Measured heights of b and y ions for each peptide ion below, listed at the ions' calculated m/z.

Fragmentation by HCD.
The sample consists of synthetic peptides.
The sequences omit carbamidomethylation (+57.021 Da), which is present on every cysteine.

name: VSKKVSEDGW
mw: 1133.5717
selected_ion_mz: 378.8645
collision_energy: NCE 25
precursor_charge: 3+
peak_mz: [187.108,205.097,262.119,271.687,315.203,377.146,379.724,437.237,443.298,465.748,518.259,542.366,593.220,629.398,758.441,820.384]
RelativeIntensity: [37,100,8,3,5,2,7,28,18,50,40,7,3,3,12,6]
annotation: ["b2","y1","y2","b5^2","b3","y3","b7^2","b8^2","b4","b9^2","y9^2","b5","y5","b6","b7","y7"]

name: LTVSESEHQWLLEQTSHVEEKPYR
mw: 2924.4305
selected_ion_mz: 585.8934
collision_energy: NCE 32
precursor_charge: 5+
peak_mz: [175.119,215.139,282.169,338.182,346.690,382.196,411.211,435.235,442.211,458.565,460.745,529.275,530.282,539.274,563.330,572.791,599.280,623.315,655.822,687.344,692.373,727.368,751.865,770.382,788.377,799.393,808.407,821.415,831.075,842.407,864.949,871.417,883.416,904.440,920.484,957.989,1011.474,1022.018,1057.542,1090.548,1144.575,1197.553,1198.585,1245.622,1310.638,1373.681]
RelativeIntensity: [11,54,1,4,1,2,1,39,1,1,3,21,5,4,19,19,2,30,1,28,12,13,50,3,2,28,54,32,3,15,19,100,1,2,21,18,2,9,10,4,6,2,3,5,2,2]
annotation: ["y1","b2","y4^2","y2","y5^2","y9^3","y6^2","y3","b8^2","y11^3","y7^2","y8^2","b5","y13^3","y4","y9^2","b10^2","y10^2","b11^2","y11^2","y5","y17^3","y12^2","y18^3","b20^3","y19^3","y13^2","y6","b21^3","y20^3","y14^2","y21^3","b8","y22^3","y7","y15^2","b9","y16^2","y8","y17^2","y9","b10","y19^2","y10","b11","y11"]

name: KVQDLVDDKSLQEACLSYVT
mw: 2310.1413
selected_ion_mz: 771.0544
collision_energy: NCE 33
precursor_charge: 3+
peak_mz: [120.066,219.134,228.171,342.208,356.229,471.256,564.798,584.340,621.340,685.370,749.891,785.410,798.436,865.425,913.463,921.967,965.483,1041.557,1047.015,1241.674]
RelativeIntensity: [100,84,16,4,25,28,8,41,22,32,46,76,30,54,35,18,26,10,10,7]
annotation: ["y1","y2","b2","b6^2","b3","b4","b10^2","b5","b11^2","b12^2","b13^2","b14^2","b7","b15^2","b8","b16^2","b17^2","b9","b18^2","b11"]

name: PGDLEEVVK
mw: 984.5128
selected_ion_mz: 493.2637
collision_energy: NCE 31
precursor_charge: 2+
peak_mz: [147.113,155.081,246.181,270.108,345.250,383.193,474.292,512.235,603.335,641.278,716.419,740.346,831.446,839.415,888.467]
RelativeIntensity: [42,24,24,30,11,12,13,14,19,28,17,27,31,9,100]
annotation: ["y1","b2","y2","b3","y3","b4","y4","b5","y5","b6","y6","b7","y7","b8","y8"]

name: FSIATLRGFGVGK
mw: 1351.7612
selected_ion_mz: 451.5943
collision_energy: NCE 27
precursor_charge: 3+
peak_mz: [147.113,204.134,235.108,303.203,348.192,360.224,360.711,417.253,419.229,467.777,503.296,507.293,525.790,559.838,564.314,603.354,720.415,833.499,846.483,934.547,1005.584,1050.573]
RelativeIntensity: [5,16,18,1,1,3,1,2,1,19,70,1,1,87,3,100,1,2,1,5,7,1]
annotation: ["y1","y2","b2","y3","b3","y4","y7^2","y8^2","b4","y9^2","y10^2","y5","b10^2","y11^2","y6","y12^2","y7","y8","b8","y9","y10","b10"]

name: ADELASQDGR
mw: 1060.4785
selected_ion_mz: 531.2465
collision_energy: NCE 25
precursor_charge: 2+
peak_mz: [175.119,187.071,232.140,281.633,316.114,317.151,347.167,373.693,429.198,438.215,475.226,495.728,500.235,562.258,587.267,633.295,715.326,746.379,830.353,875.422,990.449]
RelativeIntensity: [1,26,7,1,49,2,8,3,25,7,14,1,15,74,2,100,1,30,1,9,1]
annotation: ["y1","b2","y2","y5^2","b3","y6^2","y3","y7^2","b4","y8^2","y4","y9^2","b5","y5","b6","y6","b7","y7","b8","y8","y9"]

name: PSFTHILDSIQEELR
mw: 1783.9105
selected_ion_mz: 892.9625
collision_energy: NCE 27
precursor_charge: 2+
peak_mz: [175.119,185.092,288.203,332.160,417.246,433.208,546.288,570.267,674.347,676.862,683.351,727.386,749.365,787.431,796.435,800.920,844.436,874.463,911.462,989.490,998.494,1102.574,1111.578,1215.658,1239.637,1352.717,1368.679,1453.765,1497.722]
RelativeIntensity: [9,3,12,4,6,9,7,40,11,32,58,18,2,5,22,22,18,44,27,39,6,100,3,53,2,32,3,7,7]
annotation: ["y1","b2","y2","b3","y3","b4","y4","b5","y5","y11^2","b6","y12^2","b13^2","y6","b7","y13^2","y14^2","y7","b8","y8","b9","y9","b10","y10","b11","y11","b12","y12","b13"]

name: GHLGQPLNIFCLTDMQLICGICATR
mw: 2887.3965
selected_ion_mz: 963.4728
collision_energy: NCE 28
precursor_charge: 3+
peak_mz: [175.119,195.088,276.167,308.172,347.204,409.219,419.189,465.761,475.731,493.252,507.234,532.273,539.296,596.302,619.311,620.318,675.853,677.340,703.389,726.377,783.890,817.432,837.371,849.411,913.440,930.516,950.455,969.982,1026.524,1063.539,1077.584,1106.539,1191.592,1191.597,1237.615,1322.638,1350.699,1437.665,1451.746,1538.712,1566.773,1651.796,1697.814]
RelativeIntensity: [7,5,10,4,11,4,6,5,5,22,43,2,2,4,9,8,9,48,9,7,15,9,100,12,19,20,76,21,5,39,12,2,23,23,7,8,8,9,3,7,4,2,2]
annotation: ["y1","b2","y2","b3","y3","b8^2","y7^2","b9^2","y8^2","b5","y4","y9^2","b10^2","y10^2","b11^2","y5","b12^2","y6","b7","b13^2","b14^2","b8","y7","b15^2","b16^2","b9","y8","b17^2","b18^2","y9","b10","b19^2","b21^2","y10","b11","y11","b12","y12","b13","y13","b14","y14","b15"]

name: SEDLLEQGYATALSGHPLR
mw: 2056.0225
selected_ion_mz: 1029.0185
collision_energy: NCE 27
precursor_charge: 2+
peak_mz: [175.119,332.109,385.256,445.193,558.277,579.336,666.368,687.320,750.384,779.452,806.926,815.378,850.489,863.468,920.981,951.537,1022.574,1035.463,1185.637,1242.659,1370.718,1499.760,1672.781]
RelativeIntensity: [29,31,64,41,29,17,25,15,21,24,16,13,37,25,24,52,58,12,33,100,59,64,20]
annotation: ["y1","b3","y3","b4","b5","y5","y6","b6","y14^2","y7","y15^2","b7","y8","y16^2","y17^2","y9","y10","b9","y11","y12","y13","y14","b16"]

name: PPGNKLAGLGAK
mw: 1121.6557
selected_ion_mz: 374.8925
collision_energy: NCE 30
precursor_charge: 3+
peak_mz: [147.113,218.150,275.171,304.182,366.177,388.255,445.277,464.782,494.272,513.309,516.314,629.398,928.557]
RelativeIntensity: [47,16,35,14,12,10,47,18,46,92,100,32,17]
annotation: ["y1","y2","y3","b6^2","b4","y4","y5","y10^2","b5","y11^2","y6","y7","y10"]

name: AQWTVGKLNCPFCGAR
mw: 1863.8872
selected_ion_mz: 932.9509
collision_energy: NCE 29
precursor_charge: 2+
peak_mz: [175.119,200.103,303.178,386.182,463.208,487.230,586.298,610.277,611.795,640.305,689.840,707.329,740.363,833.403,867.360,884.499,897.432,981.403,998.542,1094.487,1158.572,1222.582,1279.603,1378.672,1479.719,1665.799]
RelativeIntensity: [14,60,11,19,7,25,7,5,6,16,14,33,25,37,24,11,7,56,7,64,4,22,100,30,23,11]
annotation: ["y1","b2","y3","b3","y4","b4","b5","y5","y10^2","y11^2","y12^2","y6","y13^2","y14^2","y7","b8","y15^2","y8","b9","y9","b10","y10","y11","y12","y13","y14"]

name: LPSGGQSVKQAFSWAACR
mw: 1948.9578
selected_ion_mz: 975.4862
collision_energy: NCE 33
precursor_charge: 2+
peak_mz: [175.119,211.144,298.176,335.150,406.187,412.219,477.224,540.278,627.310,663.303,705.851,726.378,750.335,769.880,798.391,826.902,854.473,870.418,897.404,918.944,968.441,982.532,1053.569,1096.499,1200.637,1224.594,1287.669,1323.663,1410.695,1473.749,1544.786,1739.828]
RelativeIntensity: [18,10,2,11,16,5,22,13,10,17,3,11,32,3,9,21,9,21,38,100,62,7,9,61,7,69,2,17,26,3,2,8]
annotation: ["y1","b2","b3","y2","y3","b5","y4","b6","b7","y5","y12^2","b8","y6","y13^2","y14^2","y15^2","b9","y16^2","y7","y17^2","y8","b10","b11","y9","b12","y10","b13","y11","y12","b14","b15","y16"]

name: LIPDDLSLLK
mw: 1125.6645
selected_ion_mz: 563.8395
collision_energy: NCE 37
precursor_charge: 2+
peak_mz: [147.113,227.175,260.197,324.228,373.281,450.755,460.313,554.282,573.397,688.424,754.398,803.451,867.482,900.504,1013.588]
RelativeIntensity: [44,29,36,1,19,82,35,2,29,46,15,86,2,100,1]
annotation: ["y1","b2","y2","b3","y3","y8^2","y4","b5","y5","y6","b7","y7","b8","y8","y9"]

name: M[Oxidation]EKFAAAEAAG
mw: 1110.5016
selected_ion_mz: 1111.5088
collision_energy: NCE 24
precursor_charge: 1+
peak_mz: [277.085,405.180,552.249,623.286,694.323,707.336,765.360,835.431,894.403,965.440,1036.477]
RelativeIntensity: [8,11,27,31,50,7,49,13,73,91,100]
annotation: ["b2","b3","b4","b5","b6","y8","b7","y9","b8","b9","b10"]